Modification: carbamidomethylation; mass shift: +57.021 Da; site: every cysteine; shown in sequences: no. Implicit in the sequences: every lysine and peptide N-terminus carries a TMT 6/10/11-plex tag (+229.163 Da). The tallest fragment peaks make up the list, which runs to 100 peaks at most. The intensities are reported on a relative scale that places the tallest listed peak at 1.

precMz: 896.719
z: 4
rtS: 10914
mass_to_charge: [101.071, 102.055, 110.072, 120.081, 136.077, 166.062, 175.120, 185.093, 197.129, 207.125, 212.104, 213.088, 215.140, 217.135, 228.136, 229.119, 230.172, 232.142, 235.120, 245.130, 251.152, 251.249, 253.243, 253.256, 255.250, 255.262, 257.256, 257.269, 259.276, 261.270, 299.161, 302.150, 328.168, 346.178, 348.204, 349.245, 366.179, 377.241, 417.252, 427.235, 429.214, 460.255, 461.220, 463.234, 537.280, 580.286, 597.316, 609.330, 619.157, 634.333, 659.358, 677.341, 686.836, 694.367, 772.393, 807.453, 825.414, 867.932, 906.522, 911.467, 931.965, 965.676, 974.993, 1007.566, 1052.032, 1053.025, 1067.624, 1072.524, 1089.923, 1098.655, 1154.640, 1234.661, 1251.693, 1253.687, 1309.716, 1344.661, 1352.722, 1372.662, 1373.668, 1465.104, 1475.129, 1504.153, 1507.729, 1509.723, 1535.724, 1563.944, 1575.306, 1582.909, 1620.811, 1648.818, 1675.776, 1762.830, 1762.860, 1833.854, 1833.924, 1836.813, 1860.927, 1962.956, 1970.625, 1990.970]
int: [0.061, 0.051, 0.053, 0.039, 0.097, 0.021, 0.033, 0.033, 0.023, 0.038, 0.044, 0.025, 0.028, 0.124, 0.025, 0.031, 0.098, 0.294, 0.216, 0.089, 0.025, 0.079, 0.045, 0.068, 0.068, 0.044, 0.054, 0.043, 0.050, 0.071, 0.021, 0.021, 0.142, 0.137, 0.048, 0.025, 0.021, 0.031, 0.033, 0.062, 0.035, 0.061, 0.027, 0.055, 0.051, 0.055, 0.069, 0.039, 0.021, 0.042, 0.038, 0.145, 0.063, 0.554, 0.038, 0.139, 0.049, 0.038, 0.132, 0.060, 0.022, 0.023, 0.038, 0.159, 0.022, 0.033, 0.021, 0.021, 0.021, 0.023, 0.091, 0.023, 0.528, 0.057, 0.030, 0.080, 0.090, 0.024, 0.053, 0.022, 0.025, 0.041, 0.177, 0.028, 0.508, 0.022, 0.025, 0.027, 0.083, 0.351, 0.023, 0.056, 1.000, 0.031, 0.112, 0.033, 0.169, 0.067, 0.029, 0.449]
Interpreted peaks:
175.12  y1
232.14  y2
460.26  y4
597.32  y5
299.16  y5++
694.37  y6
807.45  y7
906.52  y8
1007.57  y9
1154.64  y10
1251.69  y11
377.24  b1
609.33  b3
772.39  b4
1372.66  b9
686.84  b9++
1535.72  b10
1648.82  b11
1762.86  b12
1990.97  b14
580.29  y5-NH3
677.34  y6-NH3
1234.66  y11-NH3
911.47  b5-NH3
349.25  a1
1507.73  a10
1620.81  a11
207.13  internal PH-CO
217.14  internal PF-CO
228.14  internal LN
229.12  internal VE
235.12  internal PH
245.13  internal PF
251.15  internal HL
328.17  internal TPF-H2O
346.18  internal TPF
348.20  internal IPH
366.18  internal HLN(deam)
463.23  internal PHLN(deam)
101.07  Imm-Q
102.06  Imm-E
110.07  Imm-H
120.08  Imm-F
136.08  Imm-Y
230.17  tag ion
Ranked matches:
1. FTMYRPESMYLNVELQTPFTVIPHLN(deam)GR (85%)
Modifications: deamidation on N26; Chemical formula: C161[13C]4H252N39[15N]O45S2; Calculated monoisotopic mass: 3582.8206 Da; Share of listed intensity explained: 73%; Backbone bonds with an ion: 18 of 27; Residues the ladder does not order: T2-M3, R5-M9, V13-E14, L15-T17, L25-N26

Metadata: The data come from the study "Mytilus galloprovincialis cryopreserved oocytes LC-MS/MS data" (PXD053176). Derived from Mytilus galloprovincialis. Sample details: material: oocytes; multiplexed conditions: seawater control, DMSO 1.5 M, ethylene glycol 1.5 M, each cryoprotectant with flash freezing or monitored slow freezing; fraction: 8. Digested with trypsin. Acquisition was done on LTQ Orbitrap Elite.